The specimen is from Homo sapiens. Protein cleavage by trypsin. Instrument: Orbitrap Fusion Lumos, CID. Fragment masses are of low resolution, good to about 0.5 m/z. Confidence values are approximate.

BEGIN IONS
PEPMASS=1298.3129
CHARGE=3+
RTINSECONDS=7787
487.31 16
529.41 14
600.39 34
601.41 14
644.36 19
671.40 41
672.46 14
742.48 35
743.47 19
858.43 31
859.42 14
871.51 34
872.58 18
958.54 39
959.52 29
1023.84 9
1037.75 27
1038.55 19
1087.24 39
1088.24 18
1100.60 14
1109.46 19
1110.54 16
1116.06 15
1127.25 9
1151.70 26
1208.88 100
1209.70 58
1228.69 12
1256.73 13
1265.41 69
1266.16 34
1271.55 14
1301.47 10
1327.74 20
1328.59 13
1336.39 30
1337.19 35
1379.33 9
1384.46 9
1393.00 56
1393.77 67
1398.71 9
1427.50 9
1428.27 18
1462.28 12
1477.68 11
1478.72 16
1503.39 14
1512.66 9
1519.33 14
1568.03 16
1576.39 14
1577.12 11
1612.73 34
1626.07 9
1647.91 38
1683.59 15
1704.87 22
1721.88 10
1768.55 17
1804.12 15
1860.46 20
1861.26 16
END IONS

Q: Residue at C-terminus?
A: Arginine, symbol R.

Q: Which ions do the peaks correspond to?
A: b21²⁺ 1208.88, b22²⁺ 1265.41, b25²⁺ 1393.00, y6 671.40, y9 958.54, b18²⁺ 1087.24, y7 742.48, y5 600.39, y8 871.51, b6 858.43, b24²⁺ 1336.39, y9 iso1 959.52, b17²⁺ 1037.75, b10 1327.74, y10 1109.46, b4 644.36, y8 iso1 872.58, y4 487.31, y10 iso1 1110.54, b3 529.41, b8 1100.60, y5 iso1 601.41, b28²⁺ 1576.39, b6 iso1 859.42, y6 iso1 672.46, b10 iso1 1328.59, b9 1228.69, y14 1477.68, b12 1512.66, b11 1398.71

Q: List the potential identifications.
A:
- (tmt)-LADDVDLEQVANETHGHVGADLAALC(triox)SEAALQAIR (very likely)

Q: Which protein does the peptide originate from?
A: Transitional endoplasmic reticulum ATPase (VCP, P55072), residues 390 to 424.

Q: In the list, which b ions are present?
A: b3, b4, b6, b8, b9, b10, b11, b12, b17, b18, b21, b22, b24, b25 and b28.

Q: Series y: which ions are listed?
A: y4, y5, y6, y7, y8, y9, y10 and y14.